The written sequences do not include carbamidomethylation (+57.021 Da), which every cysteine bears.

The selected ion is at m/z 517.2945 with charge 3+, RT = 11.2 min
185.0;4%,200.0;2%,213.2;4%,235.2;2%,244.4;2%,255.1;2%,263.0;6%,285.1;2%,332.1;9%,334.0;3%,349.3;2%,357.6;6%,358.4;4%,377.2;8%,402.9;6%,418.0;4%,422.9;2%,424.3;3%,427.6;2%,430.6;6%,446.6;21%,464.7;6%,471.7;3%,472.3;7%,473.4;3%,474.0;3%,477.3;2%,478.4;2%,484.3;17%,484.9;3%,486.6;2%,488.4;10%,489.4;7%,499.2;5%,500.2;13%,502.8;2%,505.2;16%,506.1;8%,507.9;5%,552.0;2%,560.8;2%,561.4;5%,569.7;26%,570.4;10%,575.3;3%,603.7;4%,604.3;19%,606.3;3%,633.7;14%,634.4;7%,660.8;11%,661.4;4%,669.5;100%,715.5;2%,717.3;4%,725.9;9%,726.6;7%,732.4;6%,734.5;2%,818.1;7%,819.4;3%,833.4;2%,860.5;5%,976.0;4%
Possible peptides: {"VLAKYDKQVQTTR": "secure"}
Modified residues: none
Theoretical neutral mass: 1548.8624 Da
Error: -0.5 ppm
Observed mass: 1548.862 Da
Peak annotations: 669.5: y11++ | 569.7: y9++ | 446.6: y11+++ | 604.3: y5 | 484.3: y12+++ | 505.2: y4 | 633.7: y10++ | 660.8: y11-NH3++ or y11-H2O++ | 488.4: y8++ | 725.9: y12++ | 377.2: y3 | 732.4: y6 | 860.5: y7 | 213.2: b2 | 185.0: a2 | 575.3: b5

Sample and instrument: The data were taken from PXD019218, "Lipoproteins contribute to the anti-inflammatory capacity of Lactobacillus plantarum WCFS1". Derived from Lactiplantibacillus plantarum WCFS1. Conditions of this sample: strain: WCFS1; material: culture supernatant proteins; medium: chemically defined medium; extract: TCA precipitation, SDS-PAGE gel slices; genotype: lgt deletion mutant; fraction: gel slice 5. enzyme=trypsin. Recorded with CID fragmentation (instrument: LTQ Orbitrap). Fragment m/z values are accurate only to about 0.5.